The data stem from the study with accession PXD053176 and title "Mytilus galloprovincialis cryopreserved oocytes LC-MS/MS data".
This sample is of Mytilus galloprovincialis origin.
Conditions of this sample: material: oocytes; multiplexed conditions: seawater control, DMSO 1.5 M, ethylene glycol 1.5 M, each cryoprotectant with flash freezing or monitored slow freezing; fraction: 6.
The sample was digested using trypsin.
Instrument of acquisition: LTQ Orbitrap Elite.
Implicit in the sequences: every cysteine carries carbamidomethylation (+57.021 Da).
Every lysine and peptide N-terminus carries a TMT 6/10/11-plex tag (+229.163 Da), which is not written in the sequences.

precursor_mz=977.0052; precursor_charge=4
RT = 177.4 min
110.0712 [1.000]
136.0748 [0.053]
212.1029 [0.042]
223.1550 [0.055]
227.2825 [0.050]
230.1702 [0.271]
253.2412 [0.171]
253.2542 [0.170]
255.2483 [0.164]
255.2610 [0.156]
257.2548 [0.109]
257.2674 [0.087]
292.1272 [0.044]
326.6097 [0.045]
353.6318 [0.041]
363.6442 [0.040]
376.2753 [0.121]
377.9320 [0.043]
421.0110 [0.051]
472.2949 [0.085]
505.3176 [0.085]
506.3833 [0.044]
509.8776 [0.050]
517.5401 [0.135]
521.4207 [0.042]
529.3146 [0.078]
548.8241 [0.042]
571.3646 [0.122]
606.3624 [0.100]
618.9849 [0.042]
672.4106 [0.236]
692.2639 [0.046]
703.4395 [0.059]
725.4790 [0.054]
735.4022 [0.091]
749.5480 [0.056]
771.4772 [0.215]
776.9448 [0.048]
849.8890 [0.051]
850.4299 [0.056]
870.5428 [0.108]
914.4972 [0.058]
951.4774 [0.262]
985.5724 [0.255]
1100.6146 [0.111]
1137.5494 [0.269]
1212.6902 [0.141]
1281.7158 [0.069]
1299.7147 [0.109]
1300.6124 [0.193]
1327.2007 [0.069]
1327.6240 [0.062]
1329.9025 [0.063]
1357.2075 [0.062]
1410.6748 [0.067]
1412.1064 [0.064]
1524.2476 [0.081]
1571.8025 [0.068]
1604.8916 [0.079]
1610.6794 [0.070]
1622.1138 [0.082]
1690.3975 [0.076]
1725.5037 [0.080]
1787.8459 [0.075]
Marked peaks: 110.0712 -> imm H | 230.1702 -> whole tag | 1137.5494 -> y7 | 951.4774 -> y6 | 985.5724 -> b7 | 672.4106 -> b4 | 771.4772 -> b5 | 1300.6124 -> y8 | 1212.6902 -> b9 | 571.3646 -> b3 | 376.2753 -> y1 | 1299.7147 -> b10 | 870.5428 -> b6 | 606.3624 -> y3 | 735.4022 -> y4 | 472.2949 -> b2 | 505.3176 -> y2 | 1281.7158 -> b10-H2O | 850.4299 -> y5 | 136.0748 -> imm Y | 292.1272 -> internal QY
Candidates: {"ELVTVVDNLSHVQYIAADGTHLYWTDETEK": 0.99}
Formula: C170[13C]8H272N40[15N]2O56
Theoretical neutral mass: 3903.9936 Da
Explained intensity: 55%
Cleavages seen: 16 of 29
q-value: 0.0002
Protein: Low-density lipoprotein receptor-related protein 4 (MGAL_10B090227, A0A8B6H8C3)
Residues whose order the peaks leave open: E1-L2, N8-L9, H11-L22